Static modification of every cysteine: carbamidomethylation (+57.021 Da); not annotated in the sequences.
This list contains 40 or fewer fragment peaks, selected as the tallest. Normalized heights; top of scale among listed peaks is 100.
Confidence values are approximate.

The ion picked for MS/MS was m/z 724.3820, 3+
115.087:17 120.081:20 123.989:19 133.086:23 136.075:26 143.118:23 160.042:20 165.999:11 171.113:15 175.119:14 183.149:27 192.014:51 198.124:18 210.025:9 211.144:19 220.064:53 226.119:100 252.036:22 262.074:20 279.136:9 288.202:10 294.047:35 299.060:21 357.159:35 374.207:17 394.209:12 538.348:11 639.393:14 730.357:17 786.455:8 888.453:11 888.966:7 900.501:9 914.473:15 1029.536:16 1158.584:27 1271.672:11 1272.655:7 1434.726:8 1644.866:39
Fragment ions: F immonium at 120.081 | Y immonium at 136.075 | a2 at 143.118 | b2 at 171.113 | y1 at 175.119 | y2 at 288.202 | PQM internal at 357.159 | PLY internal at 374.207 | y4 at 538.348 | y5 at 639.393 | PQMPLY internal at 730.357 | y6 at 786.455 | y14^2 at 888.453 | y7 at 900.501 | y8 at 1029.536 | y9 at 1158.584 | y10 at 1271.672 | y11 at 1434.726 | y13 at 1644.866
Candidate: VAPQMPLYIEENFTHILR
Estimated confidence: almost certain
Modified residues: none
Theoretical neutral mass: 2170.1245 Da
Neutral mass: 2170.124 Da

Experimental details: The peptides come from proteins digested with trypsin. The instrument in this experiment was Orbitrap Fusion. Fragment peaks have been charge-reduced to 1+ wherever their charge could be determined.